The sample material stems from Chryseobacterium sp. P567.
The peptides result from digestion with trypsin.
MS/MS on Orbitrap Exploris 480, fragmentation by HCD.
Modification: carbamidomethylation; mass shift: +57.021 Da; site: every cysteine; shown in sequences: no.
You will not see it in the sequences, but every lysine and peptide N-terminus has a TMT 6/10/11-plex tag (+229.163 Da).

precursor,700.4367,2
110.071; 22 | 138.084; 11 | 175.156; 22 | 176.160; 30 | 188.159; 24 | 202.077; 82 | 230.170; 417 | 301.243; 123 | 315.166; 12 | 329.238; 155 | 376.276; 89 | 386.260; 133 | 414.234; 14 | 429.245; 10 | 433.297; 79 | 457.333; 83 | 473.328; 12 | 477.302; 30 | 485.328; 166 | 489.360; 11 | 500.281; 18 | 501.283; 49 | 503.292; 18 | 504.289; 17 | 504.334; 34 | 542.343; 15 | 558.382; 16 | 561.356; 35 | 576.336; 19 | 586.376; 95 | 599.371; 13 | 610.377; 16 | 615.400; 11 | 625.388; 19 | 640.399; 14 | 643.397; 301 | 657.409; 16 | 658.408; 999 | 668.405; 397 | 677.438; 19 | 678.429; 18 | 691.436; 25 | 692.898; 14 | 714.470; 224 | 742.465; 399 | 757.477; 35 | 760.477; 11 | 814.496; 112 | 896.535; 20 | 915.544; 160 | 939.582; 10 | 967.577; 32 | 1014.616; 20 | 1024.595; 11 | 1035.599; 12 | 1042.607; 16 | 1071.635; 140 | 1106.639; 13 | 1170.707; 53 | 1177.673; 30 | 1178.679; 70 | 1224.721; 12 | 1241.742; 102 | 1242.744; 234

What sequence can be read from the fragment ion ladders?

The precursor appears at m/z 700.4367 with charge 2+; its neutral mass is 1398.859 Da.

With water plus a proton (19.018) as the starting point, the y ladder from the C-terminus reads:
y1 376.276: +357.258 = K(+229.16)
y2 433.297: +57.021 = G
y3 504.334: +71.037 = A
y4 561.356: +57.022 = G
y5 658.408: +97.052 = P
y6 757.477: +99.069 = V
y7 814.496: +57.019 = G
y8 915.544: +101.048 = T
y9 1014.616: +99.072 = V
y10 1071.635: +57.019 = G
Going from the last y ion to the whole peptide (MH+): 328.23 = V with the terminal +229.16

The b ladder begins at 1.007 (a proton) and is read from the N-terminus:
b1 329.238: +328.231 = V with the terminal +229.16
b2 386.260: +57.022 = G
b3 485.328: +99.068 = V
b4 586.376: +101.048 = T
b5 643.397: +57.021 = G
b6 742.465: +99.068 = V
b8 896.535: +154.070 = possibly G + P
b9 967.577: +71.042 = A
b10 1024.595: +57.018 = G
Step from the last b ion to MH+ less water: 357.26 = K(+229.16)

The peptide matched here is VGVTGVPGAGK; its mass is calculated as 1398.860 Da.

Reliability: 0.99
Peak annotations:
  658.41 y_5
  230.17 intact tag
  742.47 b_6
  643.40 b_5
  714.47 a_6
  485.33 b_3
  915.54 y_8
  329.24 b_1
  1071.64 y_10
  386.26 b_2
  301.24 a_1
  814.50 y_7
  586.38 b_4
  376.28 y_1
  457.33 a_3
  433.30 y_2
  757.48 y_6
  561.36 y_4
  504.33 y_3
  967.58 b_9
  691.44 precursor-H2O^2
  1014.62 y_9
  896.54 b_8
  625.39 b_5-H2O
  558.38 a_4
  315.17 internal GVTG
  1024.60 b_10
  615.40 a_5
  939.58 a_9